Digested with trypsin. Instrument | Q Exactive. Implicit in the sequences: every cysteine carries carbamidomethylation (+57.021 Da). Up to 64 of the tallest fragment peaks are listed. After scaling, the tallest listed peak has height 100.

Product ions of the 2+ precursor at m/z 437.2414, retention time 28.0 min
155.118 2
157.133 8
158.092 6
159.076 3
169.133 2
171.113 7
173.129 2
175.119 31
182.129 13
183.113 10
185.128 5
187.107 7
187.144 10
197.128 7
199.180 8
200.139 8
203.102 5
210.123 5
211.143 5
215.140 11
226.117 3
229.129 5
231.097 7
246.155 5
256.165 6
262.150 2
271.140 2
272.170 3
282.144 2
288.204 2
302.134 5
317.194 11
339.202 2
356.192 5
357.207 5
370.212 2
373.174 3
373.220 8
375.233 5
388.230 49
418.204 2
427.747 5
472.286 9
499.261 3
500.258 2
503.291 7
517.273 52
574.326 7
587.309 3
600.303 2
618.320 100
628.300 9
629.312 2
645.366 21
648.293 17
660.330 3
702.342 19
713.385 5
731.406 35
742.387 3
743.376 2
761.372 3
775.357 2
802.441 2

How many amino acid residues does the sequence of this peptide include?
Length: 9 residues.

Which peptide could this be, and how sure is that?
AALTEAAAR (firm, 99%)

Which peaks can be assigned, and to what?
157.133 is int. AL-28, 158.092 is y1-17, 175.119 is y1, 185.128 is int. AL, 187.144 is int. LT-28, 197.128 is int. LT-18, 203.102 is int. TE-28, 215.140 is int. LT, 229.129 is y2-17, 231.097 is int. TE, 246.155 is y2, 256.165 is b3, 302.134 is int. TEA, 317.194 is y3, 339.202 is b4-18, 373.174 is int. TEAA, 388.230 is y4, 499.261 is y5-18, 517.273 is y5, 600.303 is y6-18, 618.320 is y6, 731.406 is y7, 802.441 is y8